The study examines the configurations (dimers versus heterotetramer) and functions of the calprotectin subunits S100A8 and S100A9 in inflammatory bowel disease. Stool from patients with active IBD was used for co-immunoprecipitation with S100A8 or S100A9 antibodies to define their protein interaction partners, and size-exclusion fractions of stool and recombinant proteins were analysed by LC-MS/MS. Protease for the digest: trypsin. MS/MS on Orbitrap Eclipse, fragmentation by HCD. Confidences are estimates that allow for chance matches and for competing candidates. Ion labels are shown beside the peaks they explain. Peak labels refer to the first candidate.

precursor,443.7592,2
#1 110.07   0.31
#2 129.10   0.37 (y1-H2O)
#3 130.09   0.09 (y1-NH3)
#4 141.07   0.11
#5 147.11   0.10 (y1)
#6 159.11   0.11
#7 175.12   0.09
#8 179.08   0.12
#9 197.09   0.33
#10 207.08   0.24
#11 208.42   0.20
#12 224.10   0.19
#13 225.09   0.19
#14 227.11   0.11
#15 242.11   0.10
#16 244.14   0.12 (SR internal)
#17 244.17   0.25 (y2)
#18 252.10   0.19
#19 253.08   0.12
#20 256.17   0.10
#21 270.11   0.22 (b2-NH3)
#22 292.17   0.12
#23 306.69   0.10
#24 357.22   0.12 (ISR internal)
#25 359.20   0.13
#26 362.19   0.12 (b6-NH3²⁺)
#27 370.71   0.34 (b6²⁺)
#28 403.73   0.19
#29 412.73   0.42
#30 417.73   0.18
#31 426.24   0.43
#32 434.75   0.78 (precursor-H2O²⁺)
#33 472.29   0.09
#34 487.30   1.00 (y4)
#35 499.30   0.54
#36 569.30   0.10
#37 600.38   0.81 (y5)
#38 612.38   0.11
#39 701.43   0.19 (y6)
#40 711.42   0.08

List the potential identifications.
1. [+57.0215]-QTISRPK (85%)